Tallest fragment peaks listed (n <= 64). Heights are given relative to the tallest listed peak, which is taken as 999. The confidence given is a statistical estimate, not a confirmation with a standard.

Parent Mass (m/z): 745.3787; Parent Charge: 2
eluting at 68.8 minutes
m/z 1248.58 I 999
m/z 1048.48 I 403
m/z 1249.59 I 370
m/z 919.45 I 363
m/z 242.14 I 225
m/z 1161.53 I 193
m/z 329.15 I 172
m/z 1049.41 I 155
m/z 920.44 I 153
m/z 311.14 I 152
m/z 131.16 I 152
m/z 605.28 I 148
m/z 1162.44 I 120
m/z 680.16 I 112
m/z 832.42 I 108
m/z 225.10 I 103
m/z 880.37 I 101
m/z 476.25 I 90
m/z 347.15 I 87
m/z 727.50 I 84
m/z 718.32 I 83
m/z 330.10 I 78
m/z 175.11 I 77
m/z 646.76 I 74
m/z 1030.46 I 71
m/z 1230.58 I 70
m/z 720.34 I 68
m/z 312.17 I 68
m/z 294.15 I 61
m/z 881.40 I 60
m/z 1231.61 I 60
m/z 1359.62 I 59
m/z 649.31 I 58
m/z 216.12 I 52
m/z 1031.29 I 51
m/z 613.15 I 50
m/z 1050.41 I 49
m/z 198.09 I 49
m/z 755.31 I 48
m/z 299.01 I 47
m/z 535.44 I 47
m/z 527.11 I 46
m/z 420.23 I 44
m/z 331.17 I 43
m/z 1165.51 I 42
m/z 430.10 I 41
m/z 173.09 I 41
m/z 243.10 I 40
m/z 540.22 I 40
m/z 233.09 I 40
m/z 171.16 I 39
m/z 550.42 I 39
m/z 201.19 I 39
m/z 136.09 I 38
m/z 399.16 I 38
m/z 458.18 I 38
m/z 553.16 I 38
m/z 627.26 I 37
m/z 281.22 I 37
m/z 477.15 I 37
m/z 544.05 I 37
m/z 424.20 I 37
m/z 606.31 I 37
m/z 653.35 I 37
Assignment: IQSLESNIEETAR, probability 0.99
Modified residues: none | Molecular formula: C61H104N18O25 | Calculated monoisotopic mass: 1488.7420 Da | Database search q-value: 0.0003 | Protein match: Uncharacterized protein (LOC101247450, A0A3Q7HSI3) | Residues: 54-66 | Organism: Solanum lycopersicum | Order taken from the database: I1-Q2, T11-A12
Assignments: 1248.58 -> y11 | 1048.48 -> y9 | 1249.59 -> y11 13C | 919.45 -> y8 | 242.14 -> b2 | 1161.53 -> y10 | 329.15 -> b3 | 1049.41 -> y9 13C | 920.44 -> y8 13C | 311.14 -> b3-H2O | 605.28 -> y5 | 1162.44 -> y10 13C | 832.42 -> y7 | 225.10 -> b2-NH3 | 476.25 -> y4 | 347.15 -> y3 | 718.32 -> y6 | 175.11 -> y1 | 1030.46 -> y9-H2O | 1230.58 -> y11-H2O | 1359.62 -> y12-NH3 | 1031.29 -> y9-H2O 13C | 755.31 -> b7-NH3 | 458.18 -> y4-H2O | 477.15 -> y4 13C | 424.20 -> b4-H2O | 606.31 -> y5 13C

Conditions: Organism: Solanum lycopersicum. Experimental condition: strain: Micro-Tom; material: fruit plastoglobules. Proteolytic enzyme: trypsin. What were the spectra measured on? Orbitrap Exploris 480. Low-resolution MS/MS; allow 0.5 m/z on fragment masses.